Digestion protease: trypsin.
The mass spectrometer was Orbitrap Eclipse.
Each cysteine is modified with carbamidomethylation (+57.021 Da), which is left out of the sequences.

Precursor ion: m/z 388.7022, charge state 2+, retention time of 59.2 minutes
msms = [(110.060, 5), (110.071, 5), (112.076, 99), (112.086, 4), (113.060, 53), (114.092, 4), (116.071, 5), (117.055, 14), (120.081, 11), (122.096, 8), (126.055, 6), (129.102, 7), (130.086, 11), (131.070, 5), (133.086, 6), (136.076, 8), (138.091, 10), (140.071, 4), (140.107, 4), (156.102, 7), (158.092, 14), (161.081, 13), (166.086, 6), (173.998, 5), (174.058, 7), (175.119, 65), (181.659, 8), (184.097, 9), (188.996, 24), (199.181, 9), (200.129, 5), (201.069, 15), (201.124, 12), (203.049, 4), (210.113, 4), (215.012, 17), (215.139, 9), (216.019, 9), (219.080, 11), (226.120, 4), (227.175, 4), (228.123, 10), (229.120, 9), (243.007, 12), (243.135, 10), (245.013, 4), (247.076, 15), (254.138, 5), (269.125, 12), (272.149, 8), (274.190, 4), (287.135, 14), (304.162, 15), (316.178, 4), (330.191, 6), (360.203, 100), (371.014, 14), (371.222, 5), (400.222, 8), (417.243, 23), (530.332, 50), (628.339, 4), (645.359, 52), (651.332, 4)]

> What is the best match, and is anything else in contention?
MDLVNGK - probable, 95%

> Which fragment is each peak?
{"y4": 417.243, "y5": 530.332, "y6": 645.359, "b2": 247.076, "y1-H2O": 129.102, "y1-NH3": 130.086, "y4-NH3": 400.222, "y6-NH3": 628.339, "a2": 219.080}

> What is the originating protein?
Carboxylic acid reductase (car, Q50631), residues 792 to 798.

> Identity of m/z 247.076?
m/z 247.076 is b2: the first 2 residues (MD), charge 1+.

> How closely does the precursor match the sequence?
Theoretical m/z 388.7022; mass error 0.0 ppm.